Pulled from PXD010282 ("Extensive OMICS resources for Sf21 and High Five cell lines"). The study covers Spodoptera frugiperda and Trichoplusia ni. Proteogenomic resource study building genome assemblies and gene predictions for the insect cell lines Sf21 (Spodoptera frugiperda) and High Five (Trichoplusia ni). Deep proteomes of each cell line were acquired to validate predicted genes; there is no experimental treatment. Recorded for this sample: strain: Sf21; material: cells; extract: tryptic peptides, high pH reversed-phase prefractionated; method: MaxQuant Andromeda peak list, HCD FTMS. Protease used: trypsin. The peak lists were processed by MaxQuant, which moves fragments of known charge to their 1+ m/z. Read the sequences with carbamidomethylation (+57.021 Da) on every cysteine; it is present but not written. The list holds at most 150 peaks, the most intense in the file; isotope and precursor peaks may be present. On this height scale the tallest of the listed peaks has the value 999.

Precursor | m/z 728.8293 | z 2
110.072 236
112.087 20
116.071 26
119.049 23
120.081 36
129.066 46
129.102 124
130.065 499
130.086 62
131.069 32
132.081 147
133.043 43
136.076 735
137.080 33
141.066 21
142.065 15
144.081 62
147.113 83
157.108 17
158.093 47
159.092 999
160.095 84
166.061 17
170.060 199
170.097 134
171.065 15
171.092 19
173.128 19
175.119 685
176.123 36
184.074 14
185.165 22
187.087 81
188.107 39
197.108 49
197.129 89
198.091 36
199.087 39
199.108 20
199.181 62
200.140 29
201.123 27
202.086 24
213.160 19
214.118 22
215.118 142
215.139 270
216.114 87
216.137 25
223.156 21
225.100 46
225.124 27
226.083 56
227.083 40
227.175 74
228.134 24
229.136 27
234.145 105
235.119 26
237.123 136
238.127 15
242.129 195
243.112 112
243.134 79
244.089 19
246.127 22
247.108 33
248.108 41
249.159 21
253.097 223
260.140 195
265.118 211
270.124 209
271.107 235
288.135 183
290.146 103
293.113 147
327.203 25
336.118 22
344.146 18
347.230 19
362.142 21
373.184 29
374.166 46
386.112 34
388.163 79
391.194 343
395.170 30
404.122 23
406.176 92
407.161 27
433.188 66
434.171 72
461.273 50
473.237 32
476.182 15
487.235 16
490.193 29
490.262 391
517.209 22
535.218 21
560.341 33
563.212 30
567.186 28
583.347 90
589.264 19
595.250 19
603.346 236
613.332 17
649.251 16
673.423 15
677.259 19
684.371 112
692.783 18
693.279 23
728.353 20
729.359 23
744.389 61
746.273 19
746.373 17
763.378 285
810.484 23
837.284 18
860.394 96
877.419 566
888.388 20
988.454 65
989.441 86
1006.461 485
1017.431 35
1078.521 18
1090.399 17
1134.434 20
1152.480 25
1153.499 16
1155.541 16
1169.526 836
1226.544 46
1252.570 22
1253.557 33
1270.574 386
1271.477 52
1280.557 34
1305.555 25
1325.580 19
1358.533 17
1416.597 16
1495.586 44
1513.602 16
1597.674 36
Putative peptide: WTYENCIVTDR (0.99)
Mods: only the fixed ones; Elemental formula: C63H93N17O21S; Mass error: -0.8 ppm; Intensity explained: 59%; Bonds covered: 10 of 10; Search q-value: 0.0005; Order taken from the database: none
Peaks accounted for: y1 at 175.119, y2 at 290.146, y3 at 391.194, y4 at 490.262, y5 at 603.346, y6 at 763.378, y7 at 877.419, y8 at 1006.461, y9 at 1169.526, y10 at 1270.574, b2 at 288.135, y1-H2O at 157.108, y1-NH3 at 158.093, y3-H2O at 373.184, y3-NH3 at 374.166, y4-NH3 at 473.237, y7-NH3 at 860.394, y8-H2O at 988.454, y8-NH3 at 989.441, y10-H2O at 1252.570, y10-NH3 at 1253.557, b2-H2O at 270.124, b3-H2O at 433.188, b5-NH3 at 677.259, b6-NH3 at 837.284, a2 at 260.140, internal VT-CO at 173.128, internal IV-CO at 185.165, internal VT at 201.123, internal IV at 213.160, internal TY-CO at 237.123, internal TY-H2O at 247.108, internal TY at 265.118, internal YE at 293.113, internal ENC-H2O at 386.112, internal NCI at 388.163, internal ENC at 404.122, internal NCIV at 487.235, internal ENCI at 517.209, internal YENC at 567.186, imm. R-NH3 at 112.087, imm. C(cam) at 133.043, imm. Y at 136.076, imm. W at 159.092, imm. Y M+1 at 137.080, imm. W M+1 at 160.095, y1 M+1 at 176.123, internal TY-CO M+1 at 238.127